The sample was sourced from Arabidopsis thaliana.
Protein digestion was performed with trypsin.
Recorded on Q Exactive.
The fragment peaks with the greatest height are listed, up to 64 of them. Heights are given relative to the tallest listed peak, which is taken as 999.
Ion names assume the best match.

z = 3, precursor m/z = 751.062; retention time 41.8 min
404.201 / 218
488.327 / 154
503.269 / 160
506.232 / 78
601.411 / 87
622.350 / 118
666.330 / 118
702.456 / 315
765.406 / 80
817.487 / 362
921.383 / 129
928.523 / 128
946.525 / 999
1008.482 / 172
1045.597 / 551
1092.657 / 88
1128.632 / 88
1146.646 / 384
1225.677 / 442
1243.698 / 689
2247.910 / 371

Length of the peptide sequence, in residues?
The peptide has 19 residues.

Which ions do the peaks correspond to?
- 488.327: y4
- 601.411: y5 +I
- 702.456: y6 +T
- 817.487: y7 +D
- 946.525: y8 +E
- 1045.597: y9 +V
- 1146.646: y10 +T
- 1243.698: y11 +P
- 622.350: y11²⁺
- 404.201: b3 +FQQ
- 503.269: b4 +V
- 666.330: b5 +Y
- 765.406: b6 +V
- 1008.482: b8 +DQ
- 928.523: y8-H2O
- 1128.632: y10-H2O
- 1225.677: y11-H2O
- 506.232: int. YVDQ

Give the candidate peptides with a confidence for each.
1) FQQVYVDQPTVEDTISILR	high

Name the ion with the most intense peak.
Identity of m/z 946.525: y8 - the last 8 residues (EDTISILR), charge 1+.

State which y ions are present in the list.
y4, y5, y6, y7, y8, y9, y10 and y11.

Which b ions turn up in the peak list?
b3, b4, b5, b6 and b8.